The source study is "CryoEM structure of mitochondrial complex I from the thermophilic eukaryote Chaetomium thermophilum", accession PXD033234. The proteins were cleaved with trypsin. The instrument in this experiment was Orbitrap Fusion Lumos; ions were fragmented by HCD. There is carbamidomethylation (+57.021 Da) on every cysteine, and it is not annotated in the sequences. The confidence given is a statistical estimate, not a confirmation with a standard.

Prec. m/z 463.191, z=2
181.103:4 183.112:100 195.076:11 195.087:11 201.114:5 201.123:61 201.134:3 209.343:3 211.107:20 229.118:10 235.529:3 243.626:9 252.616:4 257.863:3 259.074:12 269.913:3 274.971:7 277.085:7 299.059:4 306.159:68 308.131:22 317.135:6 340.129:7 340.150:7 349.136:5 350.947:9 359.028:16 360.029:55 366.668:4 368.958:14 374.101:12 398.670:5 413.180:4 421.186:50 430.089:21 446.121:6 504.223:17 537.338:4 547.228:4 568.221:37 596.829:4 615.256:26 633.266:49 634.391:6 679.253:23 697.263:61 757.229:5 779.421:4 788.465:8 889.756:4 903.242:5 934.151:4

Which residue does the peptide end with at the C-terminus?
It is arginine (R).

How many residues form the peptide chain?
Peptide length = 7 residues.

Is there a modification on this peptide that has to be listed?
Affirmative: oxidation on M4.

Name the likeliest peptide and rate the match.
EVEM[Oxidation]DMR [firm]

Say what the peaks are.
201.123 (a2) | 211.107 (b2-H2O) | 229.118 (b2) | 259.074 (int(EM[Oxidation]-H2O)) | 277.085 (int(EM[Oxidation])) | 306.159 (y2) | 317.135 (y5-CH4SO(2+)) | 340.129 (y5-H2O(2+)) | 340.150 (b3-H2O) | 349.136 (y5(2+)) | 366.668 (y6-CH4SO(2+)) | 398.670 (y6(2+)) | 421.186 (y3) | 504.223 (y4-CH4SO) | 568.221 (y4) | 633.266 (y5-CH4SO) | 679.253 (y5-H2O) | 697.263 (y5)

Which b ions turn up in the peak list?
b2.

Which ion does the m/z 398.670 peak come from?
m/z 398.670 is due to y6(2+), that is, the last 6 residues (VEMDMR), charge 2+.